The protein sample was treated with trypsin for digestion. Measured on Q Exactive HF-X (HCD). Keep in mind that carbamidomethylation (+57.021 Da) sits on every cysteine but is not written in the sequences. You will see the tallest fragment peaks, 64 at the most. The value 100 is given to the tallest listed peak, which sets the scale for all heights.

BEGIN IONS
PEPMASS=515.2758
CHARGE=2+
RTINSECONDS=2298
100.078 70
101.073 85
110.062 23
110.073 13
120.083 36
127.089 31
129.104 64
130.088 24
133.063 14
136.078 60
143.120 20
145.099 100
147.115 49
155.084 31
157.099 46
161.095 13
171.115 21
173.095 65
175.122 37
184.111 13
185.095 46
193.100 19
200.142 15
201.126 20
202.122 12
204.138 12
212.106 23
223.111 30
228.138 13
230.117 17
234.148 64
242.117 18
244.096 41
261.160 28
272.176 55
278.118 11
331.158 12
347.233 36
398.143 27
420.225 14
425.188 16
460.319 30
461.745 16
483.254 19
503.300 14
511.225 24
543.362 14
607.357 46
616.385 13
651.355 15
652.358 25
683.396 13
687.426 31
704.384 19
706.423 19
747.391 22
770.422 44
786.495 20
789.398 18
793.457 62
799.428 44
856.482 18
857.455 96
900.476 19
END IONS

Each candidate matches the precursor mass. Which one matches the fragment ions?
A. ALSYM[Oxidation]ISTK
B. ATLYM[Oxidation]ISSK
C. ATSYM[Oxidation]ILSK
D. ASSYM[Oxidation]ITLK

C, peptide ATSYM[Oxidation]ILSK. The b and y ions that match come to 1 for A, 4 for B, 8 for C and 1 for D.

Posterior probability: 99%
Ion assignments: 129.104 = y1-H2O | 130.088 = y1-NH3 | 136.078 = imm. Y | 145.099 = a2 | 147.115 = y1 | 155.084 = b2-H2O | 173.095 = b2 | 234.148 = y2 | 242.117 = b3-H2O | 347.233 = y3 | 398.143 = internal-SYM[Oxidation] | 420.225 = y7-H2O++ | 460.319 = y4 | 511.225 = internal-SYM[Oxidation]I | 607.357 = y5 | 706.423 = y6-CH4SO | 770.422 = y6 | 793.457 = y7-CH4SO | 857.455 = y7